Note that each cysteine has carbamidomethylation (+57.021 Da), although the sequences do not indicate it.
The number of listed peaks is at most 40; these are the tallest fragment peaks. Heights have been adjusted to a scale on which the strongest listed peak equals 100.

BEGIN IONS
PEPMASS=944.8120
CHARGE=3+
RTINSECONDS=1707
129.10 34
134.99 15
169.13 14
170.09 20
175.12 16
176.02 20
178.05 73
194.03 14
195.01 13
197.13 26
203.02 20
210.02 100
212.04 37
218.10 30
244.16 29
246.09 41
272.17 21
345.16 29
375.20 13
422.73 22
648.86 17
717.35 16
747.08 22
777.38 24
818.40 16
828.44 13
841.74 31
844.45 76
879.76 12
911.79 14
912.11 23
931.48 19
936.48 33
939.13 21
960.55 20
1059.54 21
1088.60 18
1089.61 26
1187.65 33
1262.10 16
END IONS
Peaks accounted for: y1 +R at 175.12; y2 +P at 272.17; y20(2+) at 1262.10; y20(3+) at 841.74; b2 +VP at 197.13; a2 at 169.13; parent-NH3(3+) at 939.13
Top hit: VPLPFHVEQEAREGEEWERELPR
P(correct): 60%
Other candidates: another sequence or form 40%
Measured neutral mass: 2831.414 Da

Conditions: Organism of origin: Mus musculus. The study asks what the late chromatoid body does in elongating mouse spermatids, by identifying proteins that interact with its marker kinase TSSK2. TSSK2 complexes were immunoprecipitated from adult mouse testis lysate in two replicates and compared with a control mouse IgG immunoprecipitation by LC-MS/MS. Recorded for this sample: strain: C57BL/6; material: testis lysate; treatment: anti-TSSK2 immunoprecipitation; extract: co-immunoprecipitation on Protein G beads. Digestion protease: trypsin. The peptide ions were fragmented by HCD; the mass spectrometer was Q Exactive HF.